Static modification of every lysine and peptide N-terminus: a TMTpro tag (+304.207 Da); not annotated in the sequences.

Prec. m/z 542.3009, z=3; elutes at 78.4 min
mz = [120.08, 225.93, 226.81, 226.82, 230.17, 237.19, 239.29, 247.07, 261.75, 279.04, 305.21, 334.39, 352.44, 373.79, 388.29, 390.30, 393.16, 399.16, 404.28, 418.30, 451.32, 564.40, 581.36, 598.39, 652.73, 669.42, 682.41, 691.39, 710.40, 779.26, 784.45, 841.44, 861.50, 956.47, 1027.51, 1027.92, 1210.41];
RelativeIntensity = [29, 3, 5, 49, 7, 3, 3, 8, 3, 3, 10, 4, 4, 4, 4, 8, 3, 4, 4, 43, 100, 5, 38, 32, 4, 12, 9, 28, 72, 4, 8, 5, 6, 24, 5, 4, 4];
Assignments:
| m/z | ion |
|---|---|
| 451.32 | y1 |
| 598.39 | y2 |
| 669.42 | y3 |
| 784.45 | y4 |
| 418.30 | b1 |
| 581.36 | b2 |
| 710.40 | b3 |
| 841.44 | b4 |
| 956.47 | b5 |
| 1027.51 | b6 |
| 390.30 | a1 |
| 682.41 | a3 |
| 247.07 | internal MD |
| 120.08 | F immonium |
| 305.21 | tag ion |
Peptide: LYEMDAFK
Chance of being right: 99%
Molecular formula: C63[13C]14H119N11[15N]4O20S; Precursor mass error: -1.2 ppm; Intensity explained: 72%; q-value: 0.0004; Precursor neutral mass: 1623.881 Da

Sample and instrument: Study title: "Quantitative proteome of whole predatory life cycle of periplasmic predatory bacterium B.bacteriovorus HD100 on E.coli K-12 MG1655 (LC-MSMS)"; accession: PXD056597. The sample originates from Bdellovibrio bacteriovorus HD100. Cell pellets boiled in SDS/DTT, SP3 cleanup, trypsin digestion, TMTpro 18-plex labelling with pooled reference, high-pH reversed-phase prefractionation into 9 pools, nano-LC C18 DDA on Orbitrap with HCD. Sample conditions: strain: HD100 and K-12 MG1655; material: cell pellet; genotype: wild type; medium: Ca/HEPES buffer. Digestion was done with trypsin. Spectra were acquired on Orbitrap Fusion Lumos.